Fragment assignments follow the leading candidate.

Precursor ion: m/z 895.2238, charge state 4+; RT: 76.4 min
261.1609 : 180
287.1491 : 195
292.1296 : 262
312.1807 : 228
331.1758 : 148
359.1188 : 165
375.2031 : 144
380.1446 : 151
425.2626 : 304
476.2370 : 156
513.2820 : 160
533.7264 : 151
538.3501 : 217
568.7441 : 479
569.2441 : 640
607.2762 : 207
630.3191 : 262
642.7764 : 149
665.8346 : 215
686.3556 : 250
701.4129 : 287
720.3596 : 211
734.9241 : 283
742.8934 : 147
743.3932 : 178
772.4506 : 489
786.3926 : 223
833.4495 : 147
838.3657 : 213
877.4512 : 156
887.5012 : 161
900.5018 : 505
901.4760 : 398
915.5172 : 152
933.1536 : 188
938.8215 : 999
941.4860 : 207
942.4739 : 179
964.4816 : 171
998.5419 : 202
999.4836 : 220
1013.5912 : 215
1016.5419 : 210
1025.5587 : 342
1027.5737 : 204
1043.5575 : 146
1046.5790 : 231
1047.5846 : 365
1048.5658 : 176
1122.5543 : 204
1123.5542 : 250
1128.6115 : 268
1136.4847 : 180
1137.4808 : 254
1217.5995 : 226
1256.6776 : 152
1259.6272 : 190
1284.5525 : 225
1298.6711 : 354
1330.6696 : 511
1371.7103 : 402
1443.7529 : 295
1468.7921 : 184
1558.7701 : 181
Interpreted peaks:
312.1807	y2 +HR
425.2626	y3 +L
538.3501	y4 +I
701.4129	y5 +Y
772.4506	y6 +A
900.5018	y7 +Q
1013.5912	y8 +L
1128.6115	y9 +D
1256.6776	y10 +Q
1371.7103	y11 +D
686.3556	y11++
742.8934	y12++ +I
964.4816	y16++
938.8215	y23+++
261.1609	y4-NH3++
359.1188	internal DQD
743.3932	y12++ M+1
Rank 1: LLPFHRIFLDRLEENEAIDQDLQAYILHR
Probability: 0.90
PTMs: none; Molecular formula: C163H253N45O46; Calculated mass: 3576.8841 Da; Precursor mass error: -5.0 ppm; Explained intensity: 32%; Neutral mass: 3576.866 Da; Order not shown by the fragments: L1-R6, I7-E13, E14-A17, H28-R29

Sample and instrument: Origin (species): Homo sapiens. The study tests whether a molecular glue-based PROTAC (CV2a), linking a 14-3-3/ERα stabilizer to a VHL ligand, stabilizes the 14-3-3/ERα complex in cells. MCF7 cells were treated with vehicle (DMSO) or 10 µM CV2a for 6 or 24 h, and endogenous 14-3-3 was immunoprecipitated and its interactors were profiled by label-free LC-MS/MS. Conditions of this sample: strain: MCF7; material: cells; extract: pan-14-3-3 immunoprecipitation. Digestion enzyme: trypsin. Instrument used: Orbitrap Exploris 480. Fragmentation used: HCD.